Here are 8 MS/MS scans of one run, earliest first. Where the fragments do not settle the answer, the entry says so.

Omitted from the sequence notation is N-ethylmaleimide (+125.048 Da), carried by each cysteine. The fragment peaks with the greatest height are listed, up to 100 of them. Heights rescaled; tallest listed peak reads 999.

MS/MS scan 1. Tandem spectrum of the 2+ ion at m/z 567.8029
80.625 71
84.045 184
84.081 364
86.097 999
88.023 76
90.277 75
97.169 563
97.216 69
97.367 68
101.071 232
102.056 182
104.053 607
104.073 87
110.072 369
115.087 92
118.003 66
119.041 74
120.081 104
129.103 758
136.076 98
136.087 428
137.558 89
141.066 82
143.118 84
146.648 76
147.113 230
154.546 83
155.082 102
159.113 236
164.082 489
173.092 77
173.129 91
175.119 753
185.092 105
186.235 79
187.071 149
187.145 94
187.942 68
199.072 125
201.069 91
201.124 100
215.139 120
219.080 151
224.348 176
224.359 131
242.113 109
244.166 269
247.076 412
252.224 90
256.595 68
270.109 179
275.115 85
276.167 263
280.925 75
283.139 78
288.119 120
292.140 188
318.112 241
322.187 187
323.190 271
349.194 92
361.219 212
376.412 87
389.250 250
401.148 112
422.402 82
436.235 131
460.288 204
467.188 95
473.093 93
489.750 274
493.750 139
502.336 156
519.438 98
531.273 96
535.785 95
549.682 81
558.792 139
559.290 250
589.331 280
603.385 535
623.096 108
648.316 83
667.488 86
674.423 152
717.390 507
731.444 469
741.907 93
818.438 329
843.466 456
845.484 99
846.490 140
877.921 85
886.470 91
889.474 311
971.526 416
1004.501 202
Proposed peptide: EGTNGATLITR picked at isotope +2
Confidence: 99%
Modifications: none
Formula: C46H81N15O18
Species: Drosophila melanogaster
Peak annotations: y1 at 175.119 | y2 at 276.167 | y3 at 389.250 | y4 at 502.336 | y5 at 603.385 | y6 at 674.423 | y7 at 731.444 | y8 at 845.484 | b2 at 187.071 | b3 at 288.119 | b3-H2O at 270.109 | a1 at 102.056 | imm E-H2O at 84.045 | imm L/I at 86.097 | y8 isotope at 846.490

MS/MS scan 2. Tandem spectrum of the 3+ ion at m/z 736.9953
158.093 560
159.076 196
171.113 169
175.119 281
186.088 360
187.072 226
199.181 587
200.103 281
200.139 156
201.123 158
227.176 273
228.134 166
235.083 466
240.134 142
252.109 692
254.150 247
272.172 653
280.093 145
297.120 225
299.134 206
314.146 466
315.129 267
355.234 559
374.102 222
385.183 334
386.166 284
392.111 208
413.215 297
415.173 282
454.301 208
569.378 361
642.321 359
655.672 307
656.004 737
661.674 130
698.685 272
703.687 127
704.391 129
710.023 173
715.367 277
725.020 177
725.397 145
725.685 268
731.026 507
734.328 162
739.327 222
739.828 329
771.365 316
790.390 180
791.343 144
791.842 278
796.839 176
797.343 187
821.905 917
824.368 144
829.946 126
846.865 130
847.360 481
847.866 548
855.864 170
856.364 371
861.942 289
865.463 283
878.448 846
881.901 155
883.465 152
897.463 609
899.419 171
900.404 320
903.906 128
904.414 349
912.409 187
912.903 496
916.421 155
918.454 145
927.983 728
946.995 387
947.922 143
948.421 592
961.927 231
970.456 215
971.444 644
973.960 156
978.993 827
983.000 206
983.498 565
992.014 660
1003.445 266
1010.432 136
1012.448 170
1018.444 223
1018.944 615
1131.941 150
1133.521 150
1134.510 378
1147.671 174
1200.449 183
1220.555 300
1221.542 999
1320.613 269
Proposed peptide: NAQAIEDM[+15.9949]VSYAQ[+0.9840]ETQHEK
Confidence: 95%
Modifications: oxidation on M8 and deamidation on Q13
Formula: C91H141N25O37S
Species: Drosophila melanogaster
Peak annotations: y3 at 413.215 | y5 at 642.321 | y6 at 771.365 | y7 at 900.404 | y8 at 971.444 | y9 at 1134.510 | y10 at 1221.542 | y11 at 1320.613 | y12 2+ at 734.328 | y13 2+ at 791.842 | y14 2+ at 856.364 | y15 2+ at 912.903 | y16 2+ at 948.421 | y17 2+ at 1012.448 | b2 at 186.088 | b3 at 314.146 | b4 at 385.183 | y14-CH4SO 2+ at 824.368 | y14-H2O 2+ at 847.360 | y15-H2O 2+ at 903.906 | y16-CH4SO 2+ at 916.421 | y17-H2O 2+ at 1003.445 | b3-NH3 at 297.120 | a2 at 158.093 | internal EDM[+15.9949]-H2O at 374.102 | internal EDM[+15.9949] at 392.111 | y14-H2O 2+ isotope at 847.866

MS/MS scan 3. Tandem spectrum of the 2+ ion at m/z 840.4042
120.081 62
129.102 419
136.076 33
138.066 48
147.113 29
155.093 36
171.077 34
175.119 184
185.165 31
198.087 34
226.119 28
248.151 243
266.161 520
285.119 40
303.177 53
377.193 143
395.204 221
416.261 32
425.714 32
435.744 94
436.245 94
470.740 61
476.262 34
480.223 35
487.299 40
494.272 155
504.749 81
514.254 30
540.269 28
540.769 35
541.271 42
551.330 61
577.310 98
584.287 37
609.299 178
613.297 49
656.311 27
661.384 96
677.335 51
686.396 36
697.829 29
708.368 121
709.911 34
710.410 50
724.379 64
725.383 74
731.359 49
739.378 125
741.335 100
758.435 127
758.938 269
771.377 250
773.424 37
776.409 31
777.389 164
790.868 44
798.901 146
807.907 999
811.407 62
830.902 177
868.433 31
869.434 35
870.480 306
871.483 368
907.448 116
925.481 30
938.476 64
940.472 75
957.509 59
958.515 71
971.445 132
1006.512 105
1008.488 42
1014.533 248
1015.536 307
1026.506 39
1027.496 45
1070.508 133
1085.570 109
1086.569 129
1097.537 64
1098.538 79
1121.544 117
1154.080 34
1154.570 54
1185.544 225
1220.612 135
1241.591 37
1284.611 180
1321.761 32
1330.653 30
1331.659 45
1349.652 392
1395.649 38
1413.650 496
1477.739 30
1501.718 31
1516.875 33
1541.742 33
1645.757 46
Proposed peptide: HKEVDVMVNFASM[+15.9949]R picked at isotope +1
Confidence: 99%
Modifications: oxidation on M13
Formula: C71H115N21O22S2
Peak annotations: y1 at 175.119 | y4 at 480.223 | y6 at 741.335 | y8 at 971.445 | y9 at 1070.508 | y10 at 1185.544 | y11 at 1284.611 | y12 at 1413.650 | y13 at 1541.742 | y13 2+ at 771.377 | b2 at 266.161 | b3 at 395.204 | b4 at 494.272 | b5 at 609.299 | b6 at 708.368 | b8 at 938.476 | y6-CH4SO at 677.335 | y7-CH4SO at 776.409 | y8-CH4SO at 907.448 | y9-CH4SO at 1006.512 | y10-CH4SO at 1121.544 | y11-CH4SO at 1220.612 | y12-CH4SO at 1349.652 | y12-H2O at 1395.649 | y13-CH4SO at 1477.739 | y13-CH4SO 2+ at 739.378 | b2-H2O at 248.151 | b3-H2O at 377.193 | b4-H2O at 476.262 | prec-CH4SO 2+ at 807.907 | prec-H2O 2+ at 830.902 | imm F at 120.081

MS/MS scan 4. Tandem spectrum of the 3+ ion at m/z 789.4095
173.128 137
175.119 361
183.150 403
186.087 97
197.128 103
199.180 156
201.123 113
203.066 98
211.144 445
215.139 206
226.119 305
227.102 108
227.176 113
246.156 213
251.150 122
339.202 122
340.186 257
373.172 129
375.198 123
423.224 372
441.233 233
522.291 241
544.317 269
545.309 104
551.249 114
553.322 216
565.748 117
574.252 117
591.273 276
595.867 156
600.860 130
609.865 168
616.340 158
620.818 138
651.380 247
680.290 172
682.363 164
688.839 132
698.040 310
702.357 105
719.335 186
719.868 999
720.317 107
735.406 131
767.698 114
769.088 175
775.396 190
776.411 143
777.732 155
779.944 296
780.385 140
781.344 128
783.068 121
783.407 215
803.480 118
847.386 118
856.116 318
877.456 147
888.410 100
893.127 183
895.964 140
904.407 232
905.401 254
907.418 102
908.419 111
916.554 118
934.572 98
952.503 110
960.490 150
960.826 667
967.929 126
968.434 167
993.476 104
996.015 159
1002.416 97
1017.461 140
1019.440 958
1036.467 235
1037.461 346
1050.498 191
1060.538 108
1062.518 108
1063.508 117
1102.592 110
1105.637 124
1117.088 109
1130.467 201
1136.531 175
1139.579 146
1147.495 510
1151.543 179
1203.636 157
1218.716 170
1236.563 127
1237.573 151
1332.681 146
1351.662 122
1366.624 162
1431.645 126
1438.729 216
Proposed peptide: ELKVTHLLGNIQN[+0.9840]GQQSEEAR picked at isotope +1
Confidence: 85%
Modifications: deamidation on N13
Formula: C99H165N31O36
Species: Drosophila melanogaster
Peak annotations: y1 at 175.119 | y2 at 246.156 | y3 at 375.198 | y5 at 591.273 | y6 at 719.335 | y7 at 847.386 | y8 at 904.407 | y9 at 1019.440 | y10 at 1147.495 | y10 2+ at 574.252 | y13 at 1431.645 | b8 at 934.572 | b10 at 1105.637 | b10 2+ at 553.322 | b11 at 1218.716 | b11 2+ at 609.865 | b18 2+ at 996.015 | b19 2+ at 1060.538 | y9-NH3 at 1002.416 | y10-NH3 at 1130.467 | b7-H2O at 803.480 | b8-H2O at 916.554 | b10-H2O 2+ at 544.317 | b11-H2O 2+ at 600.860 | a2 at 215.139 | prec-H2O 3+ at 783.068 | prec-NH3 3+ at 783.407

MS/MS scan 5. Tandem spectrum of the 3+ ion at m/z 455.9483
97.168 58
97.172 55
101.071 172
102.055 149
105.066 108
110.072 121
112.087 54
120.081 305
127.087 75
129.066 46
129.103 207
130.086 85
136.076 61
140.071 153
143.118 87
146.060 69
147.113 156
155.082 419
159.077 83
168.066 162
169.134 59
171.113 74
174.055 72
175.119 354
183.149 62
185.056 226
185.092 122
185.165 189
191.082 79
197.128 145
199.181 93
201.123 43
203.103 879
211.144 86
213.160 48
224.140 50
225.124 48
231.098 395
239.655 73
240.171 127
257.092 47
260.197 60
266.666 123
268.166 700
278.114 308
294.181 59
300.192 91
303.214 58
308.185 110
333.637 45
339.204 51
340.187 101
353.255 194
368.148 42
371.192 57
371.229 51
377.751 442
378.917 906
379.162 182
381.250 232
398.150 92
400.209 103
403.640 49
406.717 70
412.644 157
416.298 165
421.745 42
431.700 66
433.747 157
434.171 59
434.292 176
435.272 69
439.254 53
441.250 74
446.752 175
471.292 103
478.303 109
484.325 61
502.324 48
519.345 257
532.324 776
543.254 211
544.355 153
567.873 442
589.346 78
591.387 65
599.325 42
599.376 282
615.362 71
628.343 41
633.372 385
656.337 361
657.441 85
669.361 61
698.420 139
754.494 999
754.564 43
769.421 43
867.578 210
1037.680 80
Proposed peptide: TEPGILPLQLKR picked at isotope +1
Confidence: 99%
Modifications: none
Formula: C62H109N17O17
Species: Drosophila melanogaster
Peak annotations: y1 at 175.119 | y2 at 303.214 | y3 at 416.298 | y4 at 544.355 | y5 at 657.441 | y6 at 754.494 | y6 2+ at 377.751 | y7 at 867.578 | y7 2+ at 434.292 | y9 at 1037.680 | y9 2+ at 519.345 | y10 2+ at 567.873 | y10 3+ at 378.917 | b2 at 231.098 | a2 at 203.103 | internal PGI at 268.166 | internal PLQ at 339.204 | internal PGIL at 381.250 | internal PGILP at 478.303 | internal PGILPL at 591.387 | imm Q at 101.071 | imm E at 102.055 | imm R-NH3 at 112.087

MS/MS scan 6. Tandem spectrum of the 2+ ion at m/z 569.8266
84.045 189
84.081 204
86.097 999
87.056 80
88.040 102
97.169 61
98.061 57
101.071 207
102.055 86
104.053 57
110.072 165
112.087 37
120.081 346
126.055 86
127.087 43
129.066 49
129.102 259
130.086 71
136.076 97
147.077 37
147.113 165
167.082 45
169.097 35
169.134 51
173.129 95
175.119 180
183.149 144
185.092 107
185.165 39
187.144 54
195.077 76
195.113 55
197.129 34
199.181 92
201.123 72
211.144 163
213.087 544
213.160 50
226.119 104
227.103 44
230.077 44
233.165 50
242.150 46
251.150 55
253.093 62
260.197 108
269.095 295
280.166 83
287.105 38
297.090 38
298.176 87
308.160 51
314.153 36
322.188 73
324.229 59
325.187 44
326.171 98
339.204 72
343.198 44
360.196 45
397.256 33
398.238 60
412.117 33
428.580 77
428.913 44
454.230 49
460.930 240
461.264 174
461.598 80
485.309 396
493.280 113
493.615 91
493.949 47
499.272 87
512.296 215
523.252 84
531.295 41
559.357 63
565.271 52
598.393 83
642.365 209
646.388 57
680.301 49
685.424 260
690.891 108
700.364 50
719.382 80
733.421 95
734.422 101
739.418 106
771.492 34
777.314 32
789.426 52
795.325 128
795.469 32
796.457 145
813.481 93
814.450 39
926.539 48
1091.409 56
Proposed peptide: [+26.0157]-EGLQSLPQLK
Confidence: 85%
Modifications: an acetaldehyde adduct on the N-terminus
Peak annotations: y1 at 147.113 | y2 at 260.197 | y4 at 485.309 | y5 at 598.393 | y6 at 685.424 | y7 at 813.481 | b2 at 213.087 | b3 at 326.171 | b4 at 454.230 | y1-H2O at 129.102 | y1-NH3 at 130.086 | y7-H2O at 795.469 | y7-NH3 at 796.457 | y7-H2O 2+ at 398.238 | b2-H2O at 195.077 | b3-H2O at 308.160 | b5-H2O at 523.252 | a2 at 185.092 | a3 at 298.176 | internal LPQ at 339.204 | imm E-H2O at 84.045 | imm K-NH3 at 84.081 | imm L/I at 86.097 | imm Q at 101.071 | imm E at 102.055

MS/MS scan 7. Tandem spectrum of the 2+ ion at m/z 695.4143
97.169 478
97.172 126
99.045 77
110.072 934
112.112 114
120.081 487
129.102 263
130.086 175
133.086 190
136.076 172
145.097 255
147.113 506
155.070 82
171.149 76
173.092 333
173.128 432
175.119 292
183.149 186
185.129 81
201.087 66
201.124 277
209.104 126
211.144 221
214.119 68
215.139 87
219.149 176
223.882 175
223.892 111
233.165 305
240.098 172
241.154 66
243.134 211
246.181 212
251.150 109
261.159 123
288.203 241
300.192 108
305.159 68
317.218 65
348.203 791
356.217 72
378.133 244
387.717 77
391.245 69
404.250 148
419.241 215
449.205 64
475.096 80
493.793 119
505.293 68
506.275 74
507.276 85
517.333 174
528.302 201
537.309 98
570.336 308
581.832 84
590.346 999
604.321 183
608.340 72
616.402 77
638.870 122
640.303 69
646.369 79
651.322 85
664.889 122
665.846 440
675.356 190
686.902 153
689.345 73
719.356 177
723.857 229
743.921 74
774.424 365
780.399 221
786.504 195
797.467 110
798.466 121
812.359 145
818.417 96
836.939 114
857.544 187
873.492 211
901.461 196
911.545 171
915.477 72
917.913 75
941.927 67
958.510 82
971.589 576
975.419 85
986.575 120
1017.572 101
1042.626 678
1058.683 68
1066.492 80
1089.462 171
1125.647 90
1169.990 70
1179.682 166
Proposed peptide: [+26.0157]-LAHANAAVVLSAVK
Confidence: 70%
Peak annotations: y1 at 147.113 | y2 at 246.181 | y3 at 317.218 | y4 at 404.250 | y5 at 517.333 | y6 at 616.402 | y8 at 786.504 | y9 at 857.544 | y10 at 971.589 | y11 at 1042.626 | y12 at 1179.682 | y12 2+ at 590.346 | b2 at 211.144 | b3 at 348.203 | b4 at 419.241 | b6 at 604.321 | b7 at 675.356 | b8 at 774.424 | b8 2+ at 387.717 | b9 at 873.492 | b10 at 986.575 | b10 2+ at 493.793 | b11 2+ at 537.309 | y1-H2O at 129.102 | y1-NH3 at 130.086 | y3-NH3 at 300.192 | y12-NH3 2+ at 581.832 | b11-H2O 2+ at 528.302 | a1 at 112.112 | a2 at 183.149 | a4 at 391.245 | prec-NH3 2+ at 686.902 | internal LS-CO at 173.128 | internal LS at 201.124 | internal AH at 209.104 | imm H at 110.072

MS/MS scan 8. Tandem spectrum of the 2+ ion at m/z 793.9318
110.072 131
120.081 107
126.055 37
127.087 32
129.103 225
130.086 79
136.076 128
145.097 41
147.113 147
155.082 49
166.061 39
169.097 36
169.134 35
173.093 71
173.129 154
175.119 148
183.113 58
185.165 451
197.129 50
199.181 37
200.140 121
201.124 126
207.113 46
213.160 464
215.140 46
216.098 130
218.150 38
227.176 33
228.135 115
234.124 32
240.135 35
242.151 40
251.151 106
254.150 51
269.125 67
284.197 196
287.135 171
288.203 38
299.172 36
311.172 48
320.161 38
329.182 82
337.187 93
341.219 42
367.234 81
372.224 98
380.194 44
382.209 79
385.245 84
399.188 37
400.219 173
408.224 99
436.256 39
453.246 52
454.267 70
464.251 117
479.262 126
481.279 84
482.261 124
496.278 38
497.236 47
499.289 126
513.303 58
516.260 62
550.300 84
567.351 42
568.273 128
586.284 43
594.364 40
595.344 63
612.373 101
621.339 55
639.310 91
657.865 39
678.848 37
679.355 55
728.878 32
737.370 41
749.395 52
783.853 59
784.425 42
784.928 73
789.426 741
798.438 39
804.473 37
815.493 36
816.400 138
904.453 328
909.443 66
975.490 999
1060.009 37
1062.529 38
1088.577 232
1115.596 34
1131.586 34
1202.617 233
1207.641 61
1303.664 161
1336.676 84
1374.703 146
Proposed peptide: LVATNIADPAAAAAW[+3.9949]K
Confidence: 90%
Modifications: oxidation to kynurenine on W15
Formula: C71H115N19O22
Species: Drosophila melanogaster
Peak annotations: y1 at 147.113 | y2 at 337.187 | y3 at 408.224 | y4 at 479.262 | y5 at 550.300 | y6 at 621.339 | y8 at 789.426 | y9 at 904.453 | y10 at 975.490 | y11 at 1088.577 | y12 at 1202.617 | y13 at 1303.664 | y14 at 1374.703 | b2 at 213.160 | b3 at 284.197 | b4 at 385.245 | b5 at 499.289 | b6 at 612.373 | b8 at 798.438 | y1-H2O at 129.103 | y1-NH3 at 130.086 | y2-NH3 at 320.161 | y14-H2O 2+ at 678.848 | y15-NH3 2+ at 728.878 | b4-H2O at 367.234 | b5-H2O at 481.279 | b5-NH3 at 482.261 | b6-H2O at 594.364 | b6-NH3 at 595.344 | a2 at 185.165 | prec-H2O 2+ at 784.928 | internal AT-CO at 145.097 | internal AT-H2O at 155.082 | internal PA at 169.097 | internal AT at 173.093 | internal NI-CO at 200.140 | internal TN at 216.098 | internal NI at 228.135 | internal PAA at 240.135 | internal ATN-H2O at 269.125 | internal ATN at 287.135 | internal NIA at 299.172 | internal PAAA at 311.172 | internal TNI at 329.182 | internal PAAAA at 382.209 | internal ATNI at 400.219 | internal PAAAAA at 453.246 | y14-H2O 2+ isotope at 679.355

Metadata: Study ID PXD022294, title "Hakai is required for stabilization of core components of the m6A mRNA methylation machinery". Sample source (organism): Drosophila melanogaster. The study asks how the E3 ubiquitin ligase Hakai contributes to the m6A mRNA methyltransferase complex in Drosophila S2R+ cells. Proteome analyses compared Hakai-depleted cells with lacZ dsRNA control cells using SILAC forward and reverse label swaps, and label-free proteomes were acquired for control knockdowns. Experimental condition: strain: S2R+; material: cells; genotype: control knockdown (lacZ dsRNA). The sample was digested using trypsin. Peptides were fragmented with HCD and the spectra were recorded on Q Exactive Plus.